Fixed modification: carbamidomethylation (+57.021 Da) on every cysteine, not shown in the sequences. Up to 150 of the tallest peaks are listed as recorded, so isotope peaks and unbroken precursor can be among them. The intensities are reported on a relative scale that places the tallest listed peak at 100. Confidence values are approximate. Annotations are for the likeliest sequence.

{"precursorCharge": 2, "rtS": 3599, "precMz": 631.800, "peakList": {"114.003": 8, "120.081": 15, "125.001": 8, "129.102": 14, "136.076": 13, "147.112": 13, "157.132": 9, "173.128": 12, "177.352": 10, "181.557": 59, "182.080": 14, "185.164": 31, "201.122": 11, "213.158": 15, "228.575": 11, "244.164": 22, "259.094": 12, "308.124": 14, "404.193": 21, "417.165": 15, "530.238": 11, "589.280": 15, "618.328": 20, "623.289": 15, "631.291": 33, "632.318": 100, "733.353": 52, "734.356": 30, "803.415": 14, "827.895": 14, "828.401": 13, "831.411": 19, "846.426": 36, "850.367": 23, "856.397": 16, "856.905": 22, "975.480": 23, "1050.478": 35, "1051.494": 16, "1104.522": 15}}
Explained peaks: y(6) (733.353), y(7) (846.426), y(6) iso1 (734.356), y(8) (975.480), y(2) (244.164), y(3) (404.193), y(5) (618.328), b(4) (417.165), p-NH3 2+ (623.289), y(9) (1104.522), y(1)-H2O (129.102), y(1) (147.112), b(5) (530.238)
ID: ASEELDTICPK
Estimated confidence: confident, 99%
Elemental formula: C52H87N13O21S
Monoisotopic mass: 1261.5860 Da
Backbone bonds with an ion: 8 of 10
Source protein: Glutaredoxin-3 (Glrx3, Q9CQM9)
Protein positions: 223-233
Precursor neutral mass: 1261.585 Da
Specificity: one end was not made by the enzyme
Residues the ladder does not order: A1-S2, T7-I8

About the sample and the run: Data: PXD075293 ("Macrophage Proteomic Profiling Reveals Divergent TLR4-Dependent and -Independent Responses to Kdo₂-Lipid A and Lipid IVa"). Organism: Mus musculus. Sample conditions: strain: immortalized bone-marrow-derived macrophages (iBMDM); material: cells; genotype: AOAH knockout; treatment: Pam3CSK4 priming then transfected Kdo2-lipid A (double stimulation); time: 6 h priming then 24 h transfection. Proteins were subjected to digestion with trypsin. Instrument and fragmentation method: LTQ Orbitrap Elite, HCD.